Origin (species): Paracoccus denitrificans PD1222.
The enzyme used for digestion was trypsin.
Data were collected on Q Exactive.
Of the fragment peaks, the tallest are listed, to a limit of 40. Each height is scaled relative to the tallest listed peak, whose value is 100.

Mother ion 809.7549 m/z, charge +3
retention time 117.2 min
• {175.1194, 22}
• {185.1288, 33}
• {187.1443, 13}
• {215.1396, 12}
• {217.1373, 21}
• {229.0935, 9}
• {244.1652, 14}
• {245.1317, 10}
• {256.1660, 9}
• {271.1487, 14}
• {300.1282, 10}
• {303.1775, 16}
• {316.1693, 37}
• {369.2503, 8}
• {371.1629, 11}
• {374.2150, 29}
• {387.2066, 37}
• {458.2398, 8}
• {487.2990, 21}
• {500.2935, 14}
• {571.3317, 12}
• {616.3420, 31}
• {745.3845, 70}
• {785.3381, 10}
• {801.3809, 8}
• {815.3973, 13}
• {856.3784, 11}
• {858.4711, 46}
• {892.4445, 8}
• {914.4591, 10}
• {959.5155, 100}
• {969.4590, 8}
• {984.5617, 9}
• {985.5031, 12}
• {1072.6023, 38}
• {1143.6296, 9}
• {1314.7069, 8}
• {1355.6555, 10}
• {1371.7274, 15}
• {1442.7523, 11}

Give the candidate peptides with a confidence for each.
ALMALADEVAAGGNALTIEEIAQR
Assignment confidence: high, 99%

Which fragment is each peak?
175.1194 y1+
303.1775 y2+
374.2150 y3+
487.2990 y4+
616.3420 y5+
745.3845 y6+
858.4711 y7+
959.5155 y8+
1072.6023 y9+
1143.6296 y10+
1314.7069 y12+
1371.7274 y13+
1442.7523 y14+
185.1288 b2+
316.1693 b3+
387.2066 b4+
500.2935 b5+
571.3317 b6+
815.3973 b8+
914.4591 b9+
985.5031 b10+
1355.6555 b15+
187.1443 int LT-CO
215.1396 int LT
217.1373 int LM-CO
229.0935 int GGN
245.1317 int LM
256.1660 int ALA
300.1282 int AGGN

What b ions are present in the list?
b2, b3, b4, b5, b6, b8, b9, b10 and b15.

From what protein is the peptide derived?
Transcriptional regulator, BadM/Rrf2 family (Pden_2812, A1B5V2), residues 23 to 46.

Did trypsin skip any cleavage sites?
Missed cleavages: none.

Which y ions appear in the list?
y1, y2, y3, y4, y5, y6, y7, y8, y9, y10, y12, y13 and y14.